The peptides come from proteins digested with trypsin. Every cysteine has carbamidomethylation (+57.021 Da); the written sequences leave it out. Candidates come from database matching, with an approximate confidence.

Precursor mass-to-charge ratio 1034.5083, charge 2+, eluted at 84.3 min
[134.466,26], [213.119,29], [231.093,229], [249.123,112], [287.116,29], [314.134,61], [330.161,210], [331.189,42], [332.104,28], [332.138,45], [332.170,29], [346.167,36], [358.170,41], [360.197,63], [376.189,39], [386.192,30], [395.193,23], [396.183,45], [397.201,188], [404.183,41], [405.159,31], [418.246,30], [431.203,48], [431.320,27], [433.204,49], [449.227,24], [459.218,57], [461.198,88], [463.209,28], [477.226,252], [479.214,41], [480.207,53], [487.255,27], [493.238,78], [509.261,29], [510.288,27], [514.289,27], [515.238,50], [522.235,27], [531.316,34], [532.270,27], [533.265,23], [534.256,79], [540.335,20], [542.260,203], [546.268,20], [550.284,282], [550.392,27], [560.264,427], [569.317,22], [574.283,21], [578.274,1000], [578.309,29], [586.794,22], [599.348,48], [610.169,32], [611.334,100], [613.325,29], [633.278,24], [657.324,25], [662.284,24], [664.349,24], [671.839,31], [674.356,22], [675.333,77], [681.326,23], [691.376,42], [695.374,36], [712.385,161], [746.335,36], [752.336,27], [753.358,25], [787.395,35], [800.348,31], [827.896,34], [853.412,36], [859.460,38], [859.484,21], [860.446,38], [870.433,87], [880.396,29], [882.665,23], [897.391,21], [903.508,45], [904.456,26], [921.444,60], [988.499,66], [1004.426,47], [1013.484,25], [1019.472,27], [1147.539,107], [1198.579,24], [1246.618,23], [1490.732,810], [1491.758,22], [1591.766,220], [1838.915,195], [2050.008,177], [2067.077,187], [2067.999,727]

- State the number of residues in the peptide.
  Residues: 18.

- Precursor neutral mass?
  2067.002 Da [(m/z − 1.00728) × 2].

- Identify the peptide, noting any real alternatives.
  TEVFTPFVCGAFTTLYSK
Confidence in the match: 99%
Not ruled out: -

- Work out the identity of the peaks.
  y3 397.201; y4 510.288; y5 611.334; y6 712.385; y7 859.460; y10 1147.539; y10²⁺ 574.283; y11 1246.618; y13 1490.732; y14 1591.766; b2 231.093; b3 330.161; b4 477.226; b5 578.274; b6 675.333; y6-NH3 695.374; y14-H2O²⁺ 787.395; b4-H2O 459.218; b5-H2O 560.264; b6-H2O 657.324; a5 550.284; p 2067.999; internal-FT 249.123; internal-FTPF 493.238

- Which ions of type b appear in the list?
  b2, b3, b4, b5 and b6.

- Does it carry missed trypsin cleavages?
  No site was missed.